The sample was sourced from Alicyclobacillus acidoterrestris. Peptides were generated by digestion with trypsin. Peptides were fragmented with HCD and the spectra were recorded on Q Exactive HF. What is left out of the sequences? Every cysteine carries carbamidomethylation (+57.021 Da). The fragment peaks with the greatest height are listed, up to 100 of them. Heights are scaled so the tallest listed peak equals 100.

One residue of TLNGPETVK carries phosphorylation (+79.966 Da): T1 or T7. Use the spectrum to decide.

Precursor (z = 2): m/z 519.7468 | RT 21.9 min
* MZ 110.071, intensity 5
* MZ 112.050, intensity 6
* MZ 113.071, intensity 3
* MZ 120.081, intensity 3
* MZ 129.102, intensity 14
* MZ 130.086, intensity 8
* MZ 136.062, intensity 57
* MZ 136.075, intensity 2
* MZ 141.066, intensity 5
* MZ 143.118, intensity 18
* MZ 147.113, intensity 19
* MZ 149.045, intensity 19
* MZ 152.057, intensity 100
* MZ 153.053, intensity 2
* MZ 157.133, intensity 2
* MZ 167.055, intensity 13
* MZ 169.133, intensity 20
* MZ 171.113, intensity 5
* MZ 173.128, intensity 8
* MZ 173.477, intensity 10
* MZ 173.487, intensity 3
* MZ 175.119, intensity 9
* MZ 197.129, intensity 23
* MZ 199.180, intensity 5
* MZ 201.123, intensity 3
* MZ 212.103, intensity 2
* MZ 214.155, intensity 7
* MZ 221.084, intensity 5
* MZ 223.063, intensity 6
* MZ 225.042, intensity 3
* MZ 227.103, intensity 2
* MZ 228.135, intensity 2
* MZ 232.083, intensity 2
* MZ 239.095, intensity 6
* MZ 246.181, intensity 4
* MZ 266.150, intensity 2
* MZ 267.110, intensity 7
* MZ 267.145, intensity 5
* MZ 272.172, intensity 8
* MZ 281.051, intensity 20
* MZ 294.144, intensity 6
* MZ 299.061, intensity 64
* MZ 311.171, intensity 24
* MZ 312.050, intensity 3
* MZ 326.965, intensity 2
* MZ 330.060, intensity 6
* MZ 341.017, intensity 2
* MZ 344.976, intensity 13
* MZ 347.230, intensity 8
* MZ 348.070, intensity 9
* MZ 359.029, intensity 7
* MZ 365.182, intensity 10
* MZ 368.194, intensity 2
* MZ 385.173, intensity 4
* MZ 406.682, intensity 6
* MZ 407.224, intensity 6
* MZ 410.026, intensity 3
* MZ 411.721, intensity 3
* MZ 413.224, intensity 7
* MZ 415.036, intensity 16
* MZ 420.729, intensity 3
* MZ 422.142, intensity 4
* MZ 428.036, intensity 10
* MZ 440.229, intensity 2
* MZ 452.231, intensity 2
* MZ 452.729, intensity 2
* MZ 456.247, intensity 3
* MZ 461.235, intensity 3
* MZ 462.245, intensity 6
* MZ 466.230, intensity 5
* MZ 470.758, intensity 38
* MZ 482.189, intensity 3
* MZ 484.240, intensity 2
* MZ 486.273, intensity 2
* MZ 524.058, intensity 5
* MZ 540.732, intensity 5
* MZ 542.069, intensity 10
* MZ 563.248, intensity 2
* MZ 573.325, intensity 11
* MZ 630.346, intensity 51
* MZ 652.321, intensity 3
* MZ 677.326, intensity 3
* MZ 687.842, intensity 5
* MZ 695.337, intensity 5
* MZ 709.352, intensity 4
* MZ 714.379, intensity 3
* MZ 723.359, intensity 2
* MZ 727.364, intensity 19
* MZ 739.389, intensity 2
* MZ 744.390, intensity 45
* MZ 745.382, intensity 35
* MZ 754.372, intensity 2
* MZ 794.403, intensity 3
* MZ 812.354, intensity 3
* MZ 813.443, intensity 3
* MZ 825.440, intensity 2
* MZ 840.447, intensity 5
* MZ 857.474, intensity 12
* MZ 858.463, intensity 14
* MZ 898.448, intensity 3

The signal assigned to y6 at 630.346, y7 at 744.390 and y8 at 857.474 is compatible with T1 and not with T7. T1 carries the modification: T[+79.9663]LNGPETVK.

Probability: 99%
Matched peaks: y6 at 630.346; y7 at 744.390; prec-H3PO4++ at 470.758; b3-H3PO4 at 311.171; b2-H3PO4 at 197.129; y7-NH3 at 727.364; y1 at 147.113; y1-H2O at 129.102; y8 at 857.474; y5 at 573.325; y3 at 347.230; y1-NH3 at 130.086; a2 at 267.110; y8-NH3 at 840.447; b7-H3PO4 at 695.337; int GPET at 385.173; y2 at 246.181; b8-H3PO4 at 794.403; y8-NH3++ at 420.729; b4-H3PO4 at 368.194